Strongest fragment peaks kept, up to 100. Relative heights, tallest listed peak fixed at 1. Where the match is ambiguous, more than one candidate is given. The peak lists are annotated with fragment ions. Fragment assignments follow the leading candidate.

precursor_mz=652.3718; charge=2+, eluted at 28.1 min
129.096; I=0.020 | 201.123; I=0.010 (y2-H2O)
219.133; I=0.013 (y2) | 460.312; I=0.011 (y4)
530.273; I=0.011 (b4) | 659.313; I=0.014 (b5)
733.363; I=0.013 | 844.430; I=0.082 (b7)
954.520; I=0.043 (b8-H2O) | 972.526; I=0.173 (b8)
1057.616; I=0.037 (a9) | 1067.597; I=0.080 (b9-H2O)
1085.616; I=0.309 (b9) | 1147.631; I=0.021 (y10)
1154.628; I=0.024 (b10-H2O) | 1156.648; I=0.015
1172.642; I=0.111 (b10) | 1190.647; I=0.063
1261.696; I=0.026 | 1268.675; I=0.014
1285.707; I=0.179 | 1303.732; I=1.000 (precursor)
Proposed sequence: RPFEEGKKISL - 99%
Mods: none
Formula: C59H98N16O17
Precursor mass error: -0.4 ppm
Matched intensity: 85%
Backbone bonds with an ion: 7 of 10
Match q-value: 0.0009
Protein: Golgi reassembly-stacking protein 2 (GORASP2, Q9H8Y8)
Position in protein: 205-215
Protein's organism: Homo sapiens
Observed mass: 1302.729 Da
Residues the ladder does not order: P2-E4, G6-K7

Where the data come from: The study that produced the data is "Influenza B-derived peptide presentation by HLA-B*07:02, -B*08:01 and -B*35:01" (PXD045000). Origin (species): Homo sapiens. Sample conditions: strain: C1R.B*07:02; material: B-lymphoblastoid cells; genotype: transfected with HLA-B*07:02; treatment: uninfected; extract: HLA class I peptides immunopurified with W6/32 antibody; fraction: pool 6. The peptides under study were measured in the absence of a protease digestion step. Mass spectrometer: Q Exactive.